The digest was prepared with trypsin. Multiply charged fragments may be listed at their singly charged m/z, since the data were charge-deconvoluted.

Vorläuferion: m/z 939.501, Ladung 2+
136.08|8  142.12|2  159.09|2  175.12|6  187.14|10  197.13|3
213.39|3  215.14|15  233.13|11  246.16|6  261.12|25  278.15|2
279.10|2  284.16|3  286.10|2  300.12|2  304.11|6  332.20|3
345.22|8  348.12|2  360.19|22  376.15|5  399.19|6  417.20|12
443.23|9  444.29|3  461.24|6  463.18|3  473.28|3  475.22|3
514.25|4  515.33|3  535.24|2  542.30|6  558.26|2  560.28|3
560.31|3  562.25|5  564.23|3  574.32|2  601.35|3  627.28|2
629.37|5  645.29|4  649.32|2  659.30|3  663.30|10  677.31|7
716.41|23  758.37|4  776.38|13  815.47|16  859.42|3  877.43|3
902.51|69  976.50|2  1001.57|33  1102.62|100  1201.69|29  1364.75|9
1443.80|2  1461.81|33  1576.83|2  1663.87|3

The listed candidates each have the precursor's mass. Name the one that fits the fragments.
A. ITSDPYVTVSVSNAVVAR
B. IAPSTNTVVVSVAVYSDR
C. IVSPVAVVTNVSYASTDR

Answer A: ITSDPYVTVSVSNAVVAR. The matched b and y ions number 24 for A, 1 for B and 1 for C.

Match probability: 99%
Fragment matches:
- 1102.62: y11
- 902.51: y9
- 1461.81: y14
- 1001.57: y10
- 1201.69: y12
- 261.12: int. PY
- 716.41: y7
- 360.19: int. PYV
- 815.47: y8
- 215.14: b2
- 776.38: b7
- 417.20: b4
- 233.13: int. PY-CO
- 187.14: a2
- 1364.75: y13
- 136.08: Y immonium
- 345.22: y3
- 677.31: b6
- 175.12: y1
- 461.24: int. PYVT
- 246.16: y2
- 399.19: b4-H2O
- 304.11: int. TSD
- 629.37: y6
- 376.15: int. DPY
- 758.37: b7-H2O
- 514.25: b5
- 197.13: b2-H2O
- 284.16: b3-H2O
- 463.18: int. SDPY
- 560.31: int. PYVTV
- 877.43: b8
- 475.22: int. DPYV
- 1663.87: y16
- 859.42: b8-H2O
- 601.35: y12^2+
- 515.33: y5
- 659.30: b6-H2O
- 444.29: y4
- 286.10: int. TSD-H2O
- 1443.80: y14-H2O
- 300.12: int. SDP
- 649.32: a6
- 1576.83: y15
- 976.50: b9